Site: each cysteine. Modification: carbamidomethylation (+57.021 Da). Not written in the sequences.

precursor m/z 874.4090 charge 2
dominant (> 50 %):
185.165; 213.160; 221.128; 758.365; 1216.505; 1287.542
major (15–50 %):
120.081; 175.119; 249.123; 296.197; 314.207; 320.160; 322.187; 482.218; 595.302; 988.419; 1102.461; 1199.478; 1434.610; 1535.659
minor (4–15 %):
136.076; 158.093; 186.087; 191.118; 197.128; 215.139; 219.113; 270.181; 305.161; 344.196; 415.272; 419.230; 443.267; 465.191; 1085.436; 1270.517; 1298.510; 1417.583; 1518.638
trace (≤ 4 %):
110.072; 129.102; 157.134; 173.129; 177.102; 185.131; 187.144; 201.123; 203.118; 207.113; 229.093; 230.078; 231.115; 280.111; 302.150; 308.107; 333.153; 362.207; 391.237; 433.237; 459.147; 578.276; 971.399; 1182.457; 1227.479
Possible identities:
1. VITFANNDDYICFR (very strong, 99%)
Elemental formula: C78H114N20O24S
Monoisotopic mass: 1746.8036 Da
Matched intensity: 94%
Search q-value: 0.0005
Neutral mass: 1746.803 Da
Assigned peaks: imm F (120.08) | imm Y (136.08) | y1-17 (158.09) | y1 (175.12) | a2 (185.17) | int AN (186.09) | int IT-28 (187.14) | int FA-28 (191.12) | int IT-18 (197.13) | b2 (213.16) | int IT (215.14) | int FA (219.11) | int TF-28 (221.13) | int NN (229.09) | int ND (230.08) | int TF-18 (231.12) | int TF (249.12) | int CF-28 (280.11) | b3-18 (296.20) | int TFA-18 (302.15) | y2-17 (305.16) | int CF (308.11) | b3 (314.21) | int TFA (320.16) | y2 (322.19) | int FAN (333.15) | int ITF-18 (344.20) | int ITF (362.21) | b4-18 (443.27) | int NNDD (459.15) | y3-17 (465.19) | y3 (482.22) | y4-17 (578.28) | y4 (595.30) | y5 (758.37) | y7-17 (971.40) | y7 (988.42) | y8-17 (1085.44) | y8 (1102.46) | y9-17 (1199.48) | y9 (1216.51) | y10-17 (1270.52) | y10 (1287.54) | y11-17 (1417.58) | y11 (1434.61) | y12-17 (1518.64) | y12 (1535.66)

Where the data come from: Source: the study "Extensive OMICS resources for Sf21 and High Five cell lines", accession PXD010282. Species in the dataset: Spodoptera frugiperda and Trichoplusia ni. Recorded for this sample: strain: Sf21; material: cells; extract: tryptic peptides, high pH reversed-phase prefractionated; method: MaxQuant Andromeda peak list, HCD FTMS. Cleavage enzyme: trypsin. These are deconvoluted peaks, so an ion of higher charge, the precursor included, can appear at its 1+ m/z.